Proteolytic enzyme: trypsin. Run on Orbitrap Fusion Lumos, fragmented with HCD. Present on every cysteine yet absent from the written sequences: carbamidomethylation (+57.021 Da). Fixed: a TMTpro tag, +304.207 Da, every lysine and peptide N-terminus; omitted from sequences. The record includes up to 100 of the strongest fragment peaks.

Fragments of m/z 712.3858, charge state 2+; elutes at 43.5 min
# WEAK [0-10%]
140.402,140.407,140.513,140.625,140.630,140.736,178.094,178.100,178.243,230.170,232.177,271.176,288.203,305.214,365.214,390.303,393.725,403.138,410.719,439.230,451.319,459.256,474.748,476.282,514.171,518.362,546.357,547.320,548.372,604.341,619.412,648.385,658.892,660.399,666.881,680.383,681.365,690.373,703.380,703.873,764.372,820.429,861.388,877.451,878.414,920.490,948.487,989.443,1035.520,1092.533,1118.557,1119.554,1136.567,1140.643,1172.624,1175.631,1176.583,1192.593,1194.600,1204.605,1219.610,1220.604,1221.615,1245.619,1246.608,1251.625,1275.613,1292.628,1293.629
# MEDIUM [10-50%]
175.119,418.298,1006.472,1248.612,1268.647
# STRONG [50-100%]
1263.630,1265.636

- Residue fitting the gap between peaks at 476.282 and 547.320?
  For a gap of 71.038, the match is alanine (A), with residue mass 71.037.

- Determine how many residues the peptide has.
  Length: 10 residues.

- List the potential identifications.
  - IQNCGASTIR (99%)

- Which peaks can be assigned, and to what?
  175.119: y1, 271.176: y2-NH3, 288.203: y2, 305.214: tag ion, 390.303: a1, 403.138: internal QNC, 418.298: b1, 459.256: y4-NH3, 476.282: y4, 518.362: a2, 546.357: b2, 547.320: y5, 604.341: y6, 660.399: b3, 703.380: precursor-H2O^2, 703.873: precursor-NH3^2, 764.372: y7, 820.429: b4, 861.388: y8-NH3, 877.451: b5, 878.414: y8, 920.490: a6, 948.487: b6, 989.443: y9-NH3, 1006.472: y9, 1035.520: b7, 1118.557: b8-H2O, 1136.567: b8

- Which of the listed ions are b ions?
  b1, b2, b3, b4, b5, b6, b7 and b8.

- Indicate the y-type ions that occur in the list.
  y1, y2, y4, y5, y6, y7, y8 and y9.